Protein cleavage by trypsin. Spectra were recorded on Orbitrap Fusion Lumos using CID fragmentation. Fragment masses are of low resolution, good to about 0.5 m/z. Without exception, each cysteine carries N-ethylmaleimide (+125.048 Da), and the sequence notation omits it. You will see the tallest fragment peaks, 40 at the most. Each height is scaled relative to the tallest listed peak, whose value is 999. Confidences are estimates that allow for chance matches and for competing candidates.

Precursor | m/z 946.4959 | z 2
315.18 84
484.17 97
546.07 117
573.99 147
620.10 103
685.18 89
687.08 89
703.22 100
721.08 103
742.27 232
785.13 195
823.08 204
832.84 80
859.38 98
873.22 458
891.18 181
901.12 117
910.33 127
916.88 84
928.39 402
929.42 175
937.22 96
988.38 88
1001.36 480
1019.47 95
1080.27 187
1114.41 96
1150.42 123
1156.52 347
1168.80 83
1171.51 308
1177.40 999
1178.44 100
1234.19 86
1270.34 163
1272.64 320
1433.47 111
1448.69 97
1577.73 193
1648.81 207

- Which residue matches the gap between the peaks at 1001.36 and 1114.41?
  The peaks are 113.05 apart, matching leucine or isoleucine (L/I) with residue mass 113.08.

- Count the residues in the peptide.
  Length: 17 residues.

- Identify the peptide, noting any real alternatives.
  LYETLTGIQMGQIEAPK 99%

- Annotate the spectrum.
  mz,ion
315.18,y3
620.10,b5
685.18,y6
703.22,b6-H2O
721.08,b6
742.27,y7
873.22,y8
891.18,b8
937.22,parent-H2O++
1001.36,y9
1019.47,b9
1114.41,y10
1150.42,b10
1171.51,y11
1272.64,y12
1448.69,b13
1577.73,b14
1648.81,b15